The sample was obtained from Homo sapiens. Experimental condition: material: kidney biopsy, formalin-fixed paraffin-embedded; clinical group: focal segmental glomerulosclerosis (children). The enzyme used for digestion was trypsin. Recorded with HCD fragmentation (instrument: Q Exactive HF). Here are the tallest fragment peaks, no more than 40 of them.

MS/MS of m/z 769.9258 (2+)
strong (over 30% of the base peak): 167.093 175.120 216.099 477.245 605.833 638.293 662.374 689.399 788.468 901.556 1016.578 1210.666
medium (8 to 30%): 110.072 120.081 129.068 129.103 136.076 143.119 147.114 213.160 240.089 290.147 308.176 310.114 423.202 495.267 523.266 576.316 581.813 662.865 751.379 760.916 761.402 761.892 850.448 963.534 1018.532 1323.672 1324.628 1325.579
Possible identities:
* SQIH(cam)DIVLVGGSTR - probable
Chemical formula: C65H111N21O22; Monoisotopic mass: 1537.8213 Da; Precursor mass error: +10.3 ppm; Explained intensity: 72%; Cleavages seen: 9 of 13; From protein: Heat shock cognate 71 kDa protein (HSPA8, P11142); Location: 329-342; Species: Homo sapiens; Order taken from the database: S1-Q2, G10-T13
Fragment ions: 110.072 is imm. H, 175.120 is y_1, 213.160 is int. IV, 216.099 is b_2, 308.176 is int. IH(cam), 423.202 is int. IH(cam)D, 477.245 is y_5, 495.267 is a_4, 523.266 is b_4, 576.316 is y_6, 605.833 is y_11²⁺, 638.293 is b_5, 662.374 is y_12²⁺, 689.399 is y_7, 751.379 is b_6, 760.916 is precursor-H2O²⁺, 761.402 is precursor-NH3²⁺, 788.468 is y_8, 850.448 is b_7, 901.556 is y_9, 963.534 is b_8, 1016.578 is y_10, 1210.666 is y_11